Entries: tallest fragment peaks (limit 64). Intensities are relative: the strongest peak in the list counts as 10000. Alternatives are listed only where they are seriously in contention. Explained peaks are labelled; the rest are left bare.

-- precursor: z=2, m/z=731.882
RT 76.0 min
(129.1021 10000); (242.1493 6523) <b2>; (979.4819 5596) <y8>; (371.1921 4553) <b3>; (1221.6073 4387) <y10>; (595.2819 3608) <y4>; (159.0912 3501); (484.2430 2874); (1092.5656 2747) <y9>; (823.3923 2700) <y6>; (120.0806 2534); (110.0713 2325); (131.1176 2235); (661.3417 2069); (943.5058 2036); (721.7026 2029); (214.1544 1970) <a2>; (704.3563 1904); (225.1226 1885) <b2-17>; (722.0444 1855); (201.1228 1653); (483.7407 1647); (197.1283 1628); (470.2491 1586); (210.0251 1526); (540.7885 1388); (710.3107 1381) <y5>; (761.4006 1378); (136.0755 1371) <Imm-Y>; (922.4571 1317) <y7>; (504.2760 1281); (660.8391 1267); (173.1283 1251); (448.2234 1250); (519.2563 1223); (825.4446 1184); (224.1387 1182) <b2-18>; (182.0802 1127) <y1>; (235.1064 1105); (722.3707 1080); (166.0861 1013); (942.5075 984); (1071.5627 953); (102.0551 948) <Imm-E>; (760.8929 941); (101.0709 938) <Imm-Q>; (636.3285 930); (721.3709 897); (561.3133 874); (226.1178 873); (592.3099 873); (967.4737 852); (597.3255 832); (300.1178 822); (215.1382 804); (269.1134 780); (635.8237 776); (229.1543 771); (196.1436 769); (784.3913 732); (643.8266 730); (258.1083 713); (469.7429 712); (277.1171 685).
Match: LQEIGVLDQREY
Est. probability: 0.99
Could also be: nothing close
Chemical formula: C64H103N17O22; Calculated monoisotopic mass: 1461.7464 Da; Bonds covered: 8 of 11; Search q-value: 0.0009; Measured neutral mass: 1461.749 Da; Stretches of unproven order: L1-Q2, Q9-E11

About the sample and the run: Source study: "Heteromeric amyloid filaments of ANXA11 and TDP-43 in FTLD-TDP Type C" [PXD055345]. The material is from Homo sapiens. Conditions of this sample: material: prefrontal cortex, sarkosyl-insoluble filament extract; clinical group: FTLD-TDP type C; extract: sarkosyl-insoluble, chymotrypsin digest; fraction: 1. Digested with chymotrypsin. Mass spectrometer: Q Exactive Plus. Fragmentation method: HCD.